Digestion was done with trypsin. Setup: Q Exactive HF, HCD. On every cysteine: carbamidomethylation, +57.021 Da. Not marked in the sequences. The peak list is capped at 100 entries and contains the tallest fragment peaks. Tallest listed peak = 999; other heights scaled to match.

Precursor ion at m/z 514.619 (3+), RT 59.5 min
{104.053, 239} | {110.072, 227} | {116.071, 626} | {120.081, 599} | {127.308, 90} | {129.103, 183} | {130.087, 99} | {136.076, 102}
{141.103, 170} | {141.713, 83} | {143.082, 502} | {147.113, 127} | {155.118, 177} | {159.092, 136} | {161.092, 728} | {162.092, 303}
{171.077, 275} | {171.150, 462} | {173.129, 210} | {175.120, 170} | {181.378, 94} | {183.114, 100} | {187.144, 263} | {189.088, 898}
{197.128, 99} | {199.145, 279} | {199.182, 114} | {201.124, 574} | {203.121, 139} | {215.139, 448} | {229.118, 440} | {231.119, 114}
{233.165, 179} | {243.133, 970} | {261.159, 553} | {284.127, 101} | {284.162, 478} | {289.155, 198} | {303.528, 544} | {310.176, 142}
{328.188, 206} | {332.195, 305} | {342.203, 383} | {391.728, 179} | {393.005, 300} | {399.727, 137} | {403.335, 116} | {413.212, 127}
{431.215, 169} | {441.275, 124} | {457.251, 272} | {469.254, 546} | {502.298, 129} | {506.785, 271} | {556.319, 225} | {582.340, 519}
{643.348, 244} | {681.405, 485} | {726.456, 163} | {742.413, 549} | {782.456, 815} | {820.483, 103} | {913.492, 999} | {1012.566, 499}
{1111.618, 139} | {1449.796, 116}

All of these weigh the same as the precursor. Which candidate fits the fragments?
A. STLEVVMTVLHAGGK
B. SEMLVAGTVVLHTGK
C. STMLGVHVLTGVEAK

STLEVVMTVLHAGGK, option A. Number of matched b and y ions: 15 for A, 1 for B and 3 for C.

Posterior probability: 99%
Ions assigned: 104.053 imm M, 110.072 imm H, 129.103 y1-H2O+, 130.087 y1-NH3+, 147.113 y1+, 161.092 a2+, 171.077 b2-H2O+, 171.150 internal-VV-CO, 173.129 internal-TV-CO, 183.114 internal-TV-H2O, 187.144 internal-TL-CO, 189.088 b2+, 197.128 internal-TL-H2O, 199.145 internal-VV, 201.124 internal-TV, 215.139 internal-TL, 229.118 internal-EV, 243.133 internal-LE, 261.159 y3+, 284.162 b3-H2O+, 310.176 internal-EVV-H2O, 328.188 internal-EVV, 332.195 y4+, 342.203 internal-LEV, 391.728 y8++, 431.215 b4+, 441.275 internal-LEVV, 457.251 y9++, 469.254 y5+, 506.785 y10++, 556.319 y11++, 582.340 y6+, 681.405 y7+, 782.456 y8+, 913.492 y9+, 1012.566 y10+